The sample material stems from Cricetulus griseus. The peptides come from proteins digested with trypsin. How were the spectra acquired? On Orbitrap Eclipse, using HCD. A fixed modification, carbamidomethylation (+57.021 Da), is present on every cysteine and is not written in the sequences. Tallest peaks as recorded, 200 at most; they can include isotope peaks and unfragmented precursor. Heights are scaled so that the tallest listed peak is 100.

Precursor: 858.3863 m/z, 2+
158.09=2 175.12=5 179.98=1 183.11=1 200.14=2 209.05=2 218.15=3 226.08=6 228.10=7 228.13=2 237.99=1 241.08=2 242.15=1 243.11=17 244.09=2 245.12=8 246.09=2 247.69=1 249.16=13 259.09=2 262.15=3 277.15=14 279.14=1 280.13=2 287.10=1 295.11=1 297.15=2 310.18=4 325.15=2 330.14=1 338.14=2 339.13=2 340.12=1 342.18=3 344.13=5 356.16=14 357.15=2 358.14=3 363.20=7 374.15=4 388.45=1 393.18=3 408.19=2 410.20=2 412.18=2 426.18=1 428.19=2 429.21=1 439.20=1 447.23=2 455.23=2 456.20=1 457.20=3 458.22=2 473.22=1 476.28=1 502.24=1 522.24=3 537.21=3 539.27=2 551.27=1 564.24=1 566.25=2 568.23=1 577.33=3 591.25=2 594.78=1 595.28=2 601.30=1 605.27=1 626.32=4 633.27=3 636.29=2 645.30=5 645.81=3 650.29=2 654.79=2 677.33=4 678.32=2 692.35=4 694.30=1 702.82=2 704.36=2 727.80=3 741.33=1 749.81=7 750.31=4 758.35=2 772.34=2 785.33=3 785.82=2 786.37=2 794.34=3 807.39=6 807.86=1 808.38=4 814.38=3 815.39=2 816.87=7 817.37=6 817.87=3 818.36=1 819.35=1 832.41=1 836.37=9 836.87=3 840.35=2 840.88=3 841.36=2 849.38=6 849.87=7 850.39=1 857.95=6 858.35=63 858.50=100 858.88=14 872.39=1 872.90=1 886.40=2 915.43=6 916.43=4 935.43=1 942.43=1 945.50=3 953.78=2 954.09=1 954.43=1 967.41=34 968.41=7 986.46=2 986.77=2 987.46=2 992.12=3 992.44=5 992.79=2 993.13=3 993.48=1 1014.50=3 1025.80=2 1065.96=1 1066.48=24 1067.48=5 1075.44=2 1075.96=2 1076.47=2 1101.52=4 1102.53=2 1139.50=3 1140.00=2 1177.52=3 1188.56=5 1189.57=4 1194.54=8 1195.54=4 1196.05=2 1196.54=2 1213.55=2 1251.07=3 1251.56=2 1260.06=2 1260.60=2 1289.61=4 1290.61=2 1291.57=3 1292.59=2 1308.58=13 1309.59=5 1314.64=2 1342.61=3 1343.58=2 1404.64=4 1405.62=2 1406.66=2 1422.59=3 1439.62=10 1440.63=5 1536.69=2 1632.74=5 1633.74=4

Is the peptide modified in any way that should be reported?
No, none.

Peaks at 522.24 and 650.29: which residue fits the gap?
Gap 128.05: glutamine (Q), residue mass 128.06.

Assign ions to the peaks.
y1-NH3+ (158.09) | y1+ (175.12) | int QV-CO (200.14) | int QV (228.13) | int NQ (243.11) | y2-NH3+ (245.12) | int MN (246.09) | a2+ (249.16) | y2+ (262.15) | b2+ (277.15) | int YM (295.11) | int NQV (342.18) | y3+ (363.20) | int MNQ (374.15) | b3+ (408.19) | int MNQV (473.22) | y4+ (476.28) | b4+ (522.24) | int YMNQ (537.21) | y5+ (577.33) | b5-NH3+ (633.27) | b5+ (650.29) | y11++ (654.79) | y6+ (692.35) | y7+ (807.39) | parent-H2O++ (849.38) | parent-NH3++ (849.87) | y8+ (967.41) | y8+ iso1 (968.41) | y9+ (1066.48) | y9+ iso1 (1067.48) | y10-NH3+ (1177.52) | y10+ (1194.54) | y10+ iso1 (1195.54) | y10+ iso2 (1196.54) | y11-NH3+ (1291.57) | y11+ (1308.58) | y11+ iso1 (1309.59) | y12-NH3+ (1422.59) | y12+ (1439.62) | y12+ iso1 (1440.63)

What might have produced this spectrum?
1. IYMNQVCDDTITSR (99%)

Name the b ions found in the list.
b2, b3, b4 and b5.

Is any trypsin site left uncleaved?
Zero missed sites.

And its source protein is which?
Armadillo repeat-containing X-linked protein 3 (Armcx3, G3ID11), residues 202 to 215 (not unique: other genes encoding it, 1).

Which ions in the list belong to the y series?
y1, y2, y3, y4, y5, y6, y7, y8, y9, y10, y11 and y12.